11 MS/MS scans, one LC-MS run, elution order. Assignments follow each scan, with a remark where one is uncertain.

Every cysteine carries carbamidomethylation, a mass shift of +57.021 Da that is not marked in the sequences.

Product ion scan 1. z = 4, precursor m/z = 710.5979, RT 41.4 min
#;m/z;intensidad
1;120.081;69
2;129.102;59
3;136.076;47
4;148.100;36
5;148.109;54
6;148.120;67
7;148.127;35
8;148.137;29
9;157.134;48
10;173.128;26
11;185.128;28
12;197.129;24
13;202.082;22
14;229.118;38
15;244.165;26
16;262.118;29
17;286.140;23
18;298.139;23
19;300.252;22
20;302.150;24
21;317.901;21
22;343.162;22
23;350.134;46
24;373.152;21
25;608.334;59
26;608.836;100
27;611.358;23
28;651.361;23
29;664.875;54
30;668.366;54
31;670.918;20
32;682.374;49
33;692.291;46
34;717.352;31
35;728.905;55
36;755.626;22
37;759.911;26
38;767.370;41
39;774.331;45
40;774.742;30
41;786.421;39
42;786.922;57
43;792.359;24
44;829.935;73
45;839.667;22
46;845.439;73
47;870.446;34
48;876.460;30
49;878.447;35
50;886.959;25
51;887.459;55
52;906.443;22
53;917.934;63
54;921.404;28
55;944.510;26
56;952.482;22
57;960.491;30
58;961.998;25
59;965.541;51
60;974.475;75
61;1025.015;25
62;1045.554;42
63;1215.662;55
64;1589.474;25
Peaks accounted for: 682.374 is y5, 845.439 is y6, 944.510 is y7, 1045.554 is y8, 1215.662 is y10, 608.334 is y10^2+, 664.875 is y11^2+, 728.905 is y13^2+, 786.421 is y14^2+, 829.935 is y15^2+, 886.959 is y16^2+, 960.491 is y17^2+, 1025.015 is y18^2+, 350.134 is b3, 692.291 is b6, 129.102 is y1-H2O, 878.447 is y16-NH3^2+, 774.331 is b7-NH3, 286.140 is internal-GEV, 343.162 is internal-VEN, 120.081 is imm. F, 136.076 is imm. Y, 786.922 is y14^2+ M+1
Possible identities:
1) YGEVENVEFNSDGALGITVYHQNRK	0.99
Source protein: Metalloprotease PmbA (pmbA, P0AFK1)
Residues: 52-76
Observed mass: 2838.362 Da

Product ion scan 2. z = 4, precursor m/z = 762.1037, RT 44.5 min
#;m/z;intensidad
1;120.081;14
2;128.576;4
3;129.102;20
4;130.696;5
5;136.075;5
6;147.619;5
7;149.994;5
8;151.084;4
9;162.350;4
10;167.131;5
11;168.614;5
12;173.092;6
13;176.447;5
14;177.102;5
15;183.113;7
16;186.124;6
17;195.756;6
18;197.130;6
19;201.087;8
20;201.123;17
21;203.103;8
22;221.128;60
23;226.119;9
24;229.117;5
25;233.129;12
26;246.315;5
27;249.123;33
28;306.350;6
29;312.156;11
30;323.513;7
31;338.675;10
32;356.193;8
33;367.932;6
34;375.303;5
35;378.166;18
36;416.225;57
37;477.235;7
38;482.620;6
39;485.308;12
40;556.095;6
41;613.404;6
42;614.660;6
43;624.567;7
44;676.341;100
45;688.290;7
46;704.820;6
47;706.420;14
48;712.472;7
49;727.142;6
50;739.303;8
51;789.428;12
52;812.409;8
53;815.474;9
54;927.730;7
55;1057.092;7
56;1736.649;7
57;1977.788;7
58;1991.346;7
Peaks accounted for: 416.225 is y4, 676.341 is y6, 338.675 is y6^2+, 789.428 is y7, 249.123 is b2, 378.166 is b3, 477.235 is b4, 151.084 is y3-H2O^2+, 221.128 is a2, 183.113 is internal-VT-H2O, 201.123 is internal-VT, 229.117 is internal-EV, 120.081 is imm. F, 136.075 is imm. Y
Possible identities:
1) TFEVTEDESKEKYYCLSM(ox)LPYPSGR	0.90
Source protein: Leucine--tRNA ligase (leuS, Q8XBN8)
Residues: 23-47
Observed mass: 3044.386 Da

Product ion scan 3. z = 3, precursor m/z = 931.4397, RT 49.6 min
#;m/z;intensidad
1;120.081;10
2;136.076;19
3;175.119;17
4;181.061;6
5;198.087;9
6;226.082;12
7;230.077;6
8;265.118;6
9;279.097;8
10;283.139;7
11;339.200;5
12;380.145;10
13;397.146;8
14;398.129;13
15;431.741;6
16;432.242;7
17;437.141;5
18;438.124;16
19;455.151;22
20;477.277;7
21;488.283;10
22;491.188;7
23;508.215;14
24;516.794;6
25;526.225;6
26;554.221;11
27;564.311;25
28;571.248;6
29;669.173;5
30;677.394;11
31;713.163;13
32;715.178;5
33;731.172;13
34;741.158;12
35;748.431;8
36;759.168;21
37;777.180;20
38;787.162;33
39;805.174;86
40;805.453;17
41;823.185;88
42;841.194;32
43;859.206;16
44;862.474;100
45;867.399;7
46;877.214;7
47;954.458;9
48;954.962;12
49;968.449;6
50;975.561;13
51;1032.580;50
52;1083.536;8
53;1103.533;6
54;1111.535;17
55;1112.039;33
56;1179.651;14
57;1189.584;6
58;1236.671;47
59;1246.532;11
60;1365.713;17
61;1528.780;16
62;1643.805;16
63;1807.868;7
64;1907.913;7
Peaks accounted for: 175.119 is y1, 477.277 is y4, 564.311 is y5, 677.394 is y6, 339.200 is y6^2+, 748.431 is y7, 805.453 is y8, 862.474 is y9, 431.741 is y9^2+, 975.561 is y10, 488.283 is y10^2+, 1032.580 is y11, 516.794 is y11^2+, 1179.651 is y12, 1236.671 is y13, 1365.713 is y14, 1528.780 is y15, 1643.805 is y16, 1907.913 is y18, 954.458 is y18^2+, 1111.535 is y22^2+, 1189.584 is y24^2+, 571.248 is b6, 226.082 is b2-NH3, 397.146 is b4-H2O, 398.129 is b4-NH3, 455.151 is b5-NH3, 554.221 is b6-NH3, 867.399 is b10-H2O, 968.449 is b11-H2O, 1246.532 is b13-H2O, 230.077 is internal-GDG, 265.118 is internal-TY, 279.097 is internal-YD, 380.145 is internal-TYD, 120.081 is imm. F, 136.076 is imm. Y, 432.242 is y9^2+ M+1, 954.962 is y18^2+ M+1, 1112.039 is y22^2+ M+1
Possible identities:
1) QNGDGVGGSITYDYEGFGIGGAISSSKR	0.99
Source protein: Outer membrane porin C (ompC, P06996)
Residues: 196-223
Observed mass: 2791.297 Da

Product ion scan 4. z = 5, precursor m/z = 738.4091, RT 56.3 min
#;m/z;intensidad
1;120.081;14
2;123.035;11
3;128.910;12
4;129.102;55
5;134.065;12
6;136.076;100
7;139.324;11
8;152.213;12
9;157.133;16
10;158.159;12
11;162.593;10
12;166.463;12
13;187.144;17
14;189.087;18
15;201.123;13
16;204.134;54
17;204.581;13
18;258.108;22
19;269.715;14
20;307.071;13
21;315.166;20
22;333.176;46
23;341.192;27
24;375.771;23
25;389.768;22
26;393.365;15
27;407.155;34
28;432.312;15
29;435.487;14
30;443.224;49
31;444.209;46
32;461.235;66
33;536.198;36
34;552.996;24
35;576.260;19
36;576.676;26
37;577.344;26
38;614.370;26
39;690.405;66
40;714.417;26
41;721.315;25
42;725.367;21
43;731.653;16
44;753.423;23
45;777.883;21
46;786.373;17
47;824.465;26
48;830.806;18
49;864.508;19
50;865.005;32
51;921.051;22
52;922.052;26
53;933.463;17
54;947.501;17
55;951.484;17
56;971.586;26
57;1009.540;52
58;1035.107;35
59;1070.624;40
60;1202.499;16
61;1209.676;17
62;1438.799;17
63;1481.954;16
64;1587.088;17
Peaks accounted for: 204.134 is y2, 341.192 is y3, 753.423 is y7, 824.465 is y8, 1009.540 is y10, 389.768 is b7^2+, 552.996 is b15^3+, 864.508 is b16^2+, 576.676 is b16^3+, 921.051 is b17^2+, 614.370 is b17^3+, 1035.107 is b19^2+, 690.405 is b19^3+, 1070.624 is b20^2+, 129.102 is y1-H2O, 258.108 is internal-AGE, 136.076 is imm. Y, 865.005 is b16^2+ M+1
Possible identities:
1) LRGKLPIIGICLGHQAIVEAYGGYVGQAGEILHGK	0.90
Source protein: Bifunctional protein TrpGD (trpGD, P00904)
Residues: 74-108
Observed mass: 3687.009 Da

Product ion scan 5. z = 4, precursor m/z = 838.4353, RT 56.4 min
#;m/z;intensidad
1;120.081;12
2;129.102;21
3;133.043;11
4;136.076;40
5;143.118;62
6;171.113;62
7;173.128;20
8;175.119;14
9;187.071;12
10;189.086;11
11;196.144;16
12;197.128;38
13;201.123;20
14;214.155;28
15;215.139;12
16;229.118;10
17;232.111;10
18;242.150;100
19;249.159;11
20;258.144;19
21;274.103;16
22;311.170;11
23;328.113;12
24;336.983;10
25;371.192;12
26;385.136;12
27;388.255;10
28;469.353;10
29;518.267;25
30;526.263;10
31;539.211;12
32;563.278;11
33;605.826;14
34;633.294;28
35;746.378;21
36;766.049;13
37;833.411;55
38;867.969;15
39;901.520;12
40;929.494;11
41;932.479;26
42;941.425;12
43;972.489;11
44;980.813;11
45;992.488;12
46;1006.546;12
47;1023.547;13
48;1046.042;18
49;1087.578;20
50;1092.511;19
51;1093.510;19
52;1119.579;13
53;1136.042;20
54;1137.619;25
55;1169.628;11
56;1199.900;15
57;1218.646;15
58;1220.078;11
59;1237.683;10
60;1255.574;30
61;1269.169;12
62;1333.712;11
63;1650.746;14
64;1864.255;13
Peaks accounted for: 388.255 is y3, 901.520 is y8, 1087.578 is y10, 1046.042 is y18^2+, 1119.579 is y19^2+, 1218.646 is y21^2+, 1269.169 is y22^2+, 171.113 is b2, 242.150 is b3, 129.102 is y1-H2O, 258.144 is y2-NH3, 143.118 is a2, 214.155 is a3, 274.103 is internal-SEG, 120.081 is imm. F
Possible identities:
1) GLAVESEGATVVFLDEFKNKEGEPM(ox)GVIIQK	0.90
Source protein: Arginine--tRNA ligase (argS, Q8XCH2)
Residues: 276-306
Observed mass: 3349.712 Da

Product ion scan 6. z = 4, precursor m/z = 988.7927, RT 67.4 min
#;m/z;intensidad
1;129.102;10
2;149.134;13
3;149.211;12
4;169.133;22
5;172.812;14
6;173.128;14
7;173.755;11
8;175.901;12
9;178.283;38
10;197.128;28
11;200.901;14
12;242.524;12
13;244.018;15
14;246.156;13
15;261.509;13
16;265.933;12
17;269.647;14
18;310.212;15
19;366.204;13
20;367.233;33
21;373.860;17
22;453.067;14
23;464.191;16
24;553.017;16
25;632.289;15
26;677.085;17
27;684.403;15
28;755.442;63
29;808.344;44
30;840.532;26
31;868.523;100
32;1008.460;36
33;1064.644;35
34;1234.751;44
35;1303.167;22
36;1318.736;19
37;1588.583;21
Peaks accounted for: 1303.167 is y26^2+, 684.403 is b6, 755.442 is b7, 868.523 is b8, 1064.644 is b10, 1234.751 is b12, 129.102 is y1-H2O, 840.532 is a8, 310.212 is internal-IPV, 367.233 is internal-PVIG
Possible identities:
1) RITEALAIPVIGIGAGNVTDGQILVMHDAFGITGGHIPK	0.60
Observed mass: 3951.142 Da

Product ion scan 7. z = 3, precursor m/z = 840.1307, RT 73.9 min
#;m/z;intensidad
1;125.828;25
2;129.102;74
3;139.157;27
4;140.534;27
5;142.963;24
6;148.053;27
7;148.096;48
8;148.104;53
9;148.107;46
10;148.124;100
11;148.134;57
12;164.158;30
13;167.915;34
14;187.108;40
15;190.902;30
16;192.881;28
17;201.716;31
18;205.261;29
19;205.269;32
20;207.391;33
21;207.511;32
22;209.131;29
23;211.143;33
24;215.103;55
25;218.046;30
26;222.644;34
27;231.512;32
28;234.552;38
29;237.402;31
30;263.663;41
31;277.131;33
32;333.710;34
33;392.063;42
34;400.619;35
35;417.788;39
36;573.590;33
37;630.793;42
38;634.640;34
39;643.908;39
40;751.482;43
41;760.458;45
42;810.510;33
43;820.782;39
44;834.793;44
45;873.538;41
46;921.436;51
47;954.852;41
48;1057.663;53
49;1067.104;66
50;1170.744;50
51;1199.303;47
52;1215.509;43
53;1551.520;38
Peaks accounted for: 760.458 is y7, 873.538 is y8, 1057.663 is y10, 1170.744 is y11, 215.103 is b2, 921.436 is b8, 129.102 is y1-H2O, 630.793 is b11-NH3^2+, 187.108 is a2
Possible identities:
1) VDATKQYDINEAIALLKELATAK	0.90
Source protein: Large ribosomal subunit protein uL1 (rplA, P0A7L2)
Residues: 15-37
Observed mass: 2517.370 Da

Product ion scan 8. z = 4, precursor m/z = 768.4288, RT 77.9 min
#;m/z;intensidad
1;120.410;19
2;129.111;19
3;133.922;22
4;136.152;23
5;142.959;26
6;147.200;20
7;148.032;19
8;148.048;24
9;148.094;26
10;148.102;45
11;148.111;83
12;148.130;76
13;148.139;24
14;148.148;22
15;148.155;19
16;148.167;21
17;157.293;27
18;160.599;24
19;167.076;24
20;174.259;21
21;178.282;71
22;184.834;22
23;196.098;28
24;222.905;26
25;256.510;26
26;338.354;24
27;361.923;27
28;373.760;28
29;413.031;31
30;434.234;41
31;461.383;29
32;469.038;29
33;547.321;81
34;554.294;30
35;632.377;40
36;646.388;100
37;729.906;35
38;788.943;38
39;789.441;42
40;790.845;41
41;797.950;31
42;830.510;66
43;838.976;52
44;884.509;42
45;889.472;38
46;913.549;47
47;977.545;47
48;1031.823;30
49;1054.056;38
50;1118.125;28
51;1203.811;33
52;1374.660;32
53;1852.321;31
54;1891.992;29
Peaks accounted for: 434.234 is y4, 547.321 is y5, 646.388 is y6, 830.510 is y8, 977.545 is y9, 789.441 is y15^2+, 632.377 is b11^2+, 797.950 is b14^2+, 913.549 is y9-CH4SO, 729.906 is y14-H2O^2+, 788.943 is b14-H2O^2+, 838.976 is b15-NH3^2+
Possible identities:
1) KILLM(ox)HTPTVLTETVADTLM(ox)ALVLSTAR	0.90
Source protein: Glyoxylate/hydroxypyruvate reductase B (tkrA, P58220)
Residues: 89-116
Observed mass: 3069.686 Da

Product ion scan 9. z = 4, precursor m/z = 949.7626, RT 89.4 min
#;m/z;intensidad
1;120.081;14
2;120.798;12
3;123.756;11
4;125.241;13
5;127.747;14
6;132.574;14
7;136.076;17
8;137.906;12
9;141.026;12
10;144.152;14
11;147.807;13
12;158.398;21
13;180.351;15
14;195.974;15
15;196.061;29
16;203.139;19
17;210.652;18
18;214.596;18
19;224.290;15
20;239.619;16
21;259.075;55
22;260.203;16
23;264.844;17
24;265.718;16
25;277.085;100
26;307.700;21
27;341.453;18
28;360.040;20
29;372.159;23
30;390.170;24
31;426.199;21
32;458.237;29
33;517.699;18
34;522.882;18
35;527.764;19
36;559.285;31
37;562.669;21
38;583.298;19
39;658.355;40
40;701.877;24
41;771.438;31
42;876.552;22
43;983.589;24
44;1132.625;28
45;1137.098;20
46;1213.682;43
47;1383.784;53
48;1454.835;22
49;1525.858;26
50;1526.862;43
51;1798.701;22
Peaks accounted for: 458.237 is y4, 559.285 is y5, 658.355 is y6, 771.438 is y7, 983.589 is y9, 1213.682 is y11, 1383.784 is y13, 1454.835 is y14, 1525.858 is y15, 277.085 is b2, 390.170 is b3, 259.075 is b2-H2O, 372.159 is b3-H2O, 136.076 is imm. Y, 1526.862 is y15 M+1
Possible identities:
1) EM(ox)LPLVDKPLIQYVVNECIAAGITEIVLVTHSSK	0.90
Source protein: UTP--glucose-1-phosphate uridylyltransferase (galU, P0AEP5)
Residues: 32-65
Observed mass: 3795.021 Da

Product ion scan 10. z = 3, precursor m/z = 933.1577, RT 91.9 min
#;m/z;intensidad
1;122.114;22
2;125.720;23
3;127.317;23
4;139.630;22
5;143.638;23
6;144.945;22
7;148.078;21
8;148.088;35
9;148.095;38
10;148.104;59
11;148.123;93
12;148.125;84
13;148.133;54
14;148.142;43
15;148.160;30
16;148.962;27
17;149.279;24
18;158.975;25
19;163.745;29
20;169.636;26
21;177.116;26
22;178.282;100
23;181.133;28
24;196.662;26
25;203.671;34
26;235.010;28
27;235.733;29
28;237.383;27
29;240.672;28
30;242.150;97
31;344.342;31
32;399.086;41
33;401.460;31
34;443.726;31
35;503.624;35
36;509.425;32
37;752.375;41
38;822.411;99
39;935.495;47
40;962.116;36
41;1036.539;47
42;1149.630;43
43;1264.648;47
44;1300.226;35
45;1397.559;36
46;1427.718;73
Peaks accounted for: 822.411 is y7, 935.495 is y8, 1036.539 is y9, 1149.630 is y10, 1264.648 is y11, 1427.718 is y12, 242.150 is b2
Possible identities:
1) LQLADGSTALVTTVYDLTLANYGLER	0.90
Source protein: Respiratory nitrate reductase 1 alpha chain (narG, P09152)
Residues: 461-486
Observed mass: 2796.451 Da

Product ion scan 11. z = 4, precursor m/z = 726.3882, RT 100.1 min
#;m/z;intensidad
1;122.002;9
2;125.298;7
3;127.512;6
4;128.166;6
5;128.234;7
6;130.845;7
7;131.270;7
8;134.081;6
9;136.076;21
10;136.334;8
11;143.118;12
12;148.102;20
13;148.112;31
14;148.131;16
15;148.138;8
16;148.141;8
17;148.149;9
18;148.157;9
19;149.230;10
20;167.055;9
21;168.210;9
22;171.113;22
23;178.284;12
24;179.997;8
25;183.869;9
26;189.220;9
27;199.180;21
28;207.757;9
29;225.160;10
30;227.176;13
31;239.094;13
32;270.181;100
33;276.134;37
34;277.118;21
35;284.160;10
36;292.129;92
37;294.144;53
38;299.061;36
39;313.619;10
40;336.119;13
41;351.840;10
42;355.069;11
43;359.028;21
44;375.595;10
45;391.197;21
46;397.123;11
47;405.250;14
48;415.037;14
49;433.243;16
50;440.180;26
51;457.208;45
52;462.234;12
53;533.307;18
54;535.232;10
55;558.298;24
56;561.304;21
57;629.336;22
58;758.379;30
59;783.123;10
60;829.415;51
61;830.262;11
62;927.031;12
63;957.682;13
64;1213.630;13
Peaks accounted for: 558.298 is y5, 629.336 is y6, 758.379 is y7, 829.415 is y8, 227.176 is b2, 199.180 is a2, 136.076 is imm. Y
Possible identities:
1) IITTVLQMVVNSIDYGLNVAEATNAPR	0.60
Observed mass: 2901.524 Da

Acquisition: The sample was taken from Escherichia coli. E. coli K-12 lysate SEC-fractionated, crosslinked with DSS, pooled, reduced/alkylated, LysC/trypsin digested, SCX and hSAX fractionated; nano-RP C18 50 cm LC, Q Exactive HF (or Fusion Lumos), top10 stepped-HCD, precursors z=3-6. Sample details: material: Fanconi anaemia monoubiquitin ligase complex; extract: SCX fractionation; fraction: SCX 25 to 28. Proteolytic enzyme: trypsin.